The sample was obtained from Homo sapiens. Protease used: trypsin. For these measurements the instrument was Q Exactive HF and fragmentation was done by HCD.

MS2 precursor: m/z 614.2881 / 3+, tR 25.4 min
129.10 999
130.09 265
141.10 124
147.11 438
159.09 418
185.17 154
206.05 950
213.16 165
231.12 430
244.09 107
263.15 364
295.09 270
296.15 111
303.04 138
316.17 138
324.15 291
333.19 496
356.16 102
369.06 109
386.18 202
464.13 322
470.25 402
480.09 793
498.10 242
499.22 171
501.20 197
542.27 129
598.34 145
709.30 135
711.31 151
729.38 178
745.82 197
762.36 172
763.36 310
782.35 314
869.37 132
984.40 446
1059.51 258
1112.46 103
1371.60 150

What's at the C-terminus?
Lysine, symbol K.

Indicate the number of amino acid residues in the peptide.
It contains 15 residues.

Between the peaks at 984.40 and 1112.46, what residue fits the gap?
Measured gap 128.06 versus residue mass 128.06: a match to glutamine (Q).

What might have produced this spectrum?
(ac)-ADNRDPASDQMKHWK, very high

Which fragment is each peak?
129.10 is y1-H2O | 333.19 is y2 | 984.40 is b9 | 147.11 is y1 | 159.09 is imm W | 470.25 is y3 | 782.35 is b7 | 324.15 is internal-HW | 130.09 is y1-NH3 | 1059.51 is y8 | 386.18 is internal-DNR | 745.82 is b13-H2O++ | 501.20 is internal-DNRD | 729.38 is y5 | 499.22 is b4 | 711.31 is b6 | 1371.60 is b12 | 598.34 is y4 | 316.17 is y2-NH3 | 869.37 is b8 | 296.15 is internal-HW-CO | 244.09 is internal-DQ | 1112.46 is b10 | 356.16 is b6++

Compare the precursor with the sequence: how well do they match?
The error is +5.6 ppm, given a calculated m/z of 614.2847.

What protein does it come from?
Catalase (CAT, P00432, Bos taurus), residues 2 to 16.

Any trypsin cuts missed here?
The sequence shows 2: after R4 and K12.